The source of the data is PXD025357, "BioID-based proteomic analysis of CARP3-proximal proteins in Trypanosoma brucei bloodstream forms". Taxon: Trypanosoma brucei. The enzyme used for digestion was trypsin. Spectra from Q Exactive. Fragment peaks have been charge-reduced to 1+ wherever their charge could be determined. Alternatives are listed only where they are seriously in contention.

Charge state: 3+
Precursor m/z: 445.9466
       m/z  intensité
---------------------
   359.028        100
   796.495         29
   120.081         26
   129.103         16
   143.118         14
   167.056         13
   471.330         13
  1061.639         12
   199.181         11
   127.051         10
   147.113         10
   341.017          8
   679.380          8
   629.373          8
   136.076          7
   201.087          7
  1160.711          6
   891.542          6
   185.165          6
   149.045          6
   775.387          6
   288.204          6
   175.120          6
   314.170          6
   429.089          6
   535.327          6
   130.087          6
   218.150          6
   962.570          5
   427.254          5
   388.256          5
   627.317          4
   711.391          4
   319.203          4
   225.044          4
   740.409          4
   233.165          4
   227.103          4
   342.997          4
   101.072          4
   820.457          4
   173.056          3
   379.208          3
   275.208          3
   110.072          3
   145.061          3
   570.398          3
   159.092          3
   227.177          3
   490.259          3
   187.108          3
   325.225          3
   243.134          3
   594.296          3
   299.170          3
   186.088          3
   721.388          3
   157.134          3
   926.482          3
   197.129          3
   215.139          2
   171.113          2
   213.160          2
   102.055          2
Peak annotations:
147.113  y1
275.208  y2
471.330  y4
570.398  y5
796.495  y7
227.177  b2
427.254  b4
962.570  b9
1061.639  b10
129.103  y1-H2O
130.087  y1-NH3
199.181  a2
314.170  internal LEA
325.225  internal PVK
102.055  immonium E
First choice: LLEALPEVPVKK (prob. 0.99)
Mods: none
Chemical formula: C63H110N14O17
Error: +0.5 ppm
Matched intensity: 26%
Protein match: Protein transport protein SEC23 (Tb08.10J17.780, Q580Y6)
Location: 411-422
Organism: Trypanosoma brucei
Order not shown by the fragments: E3-A4, P6-E7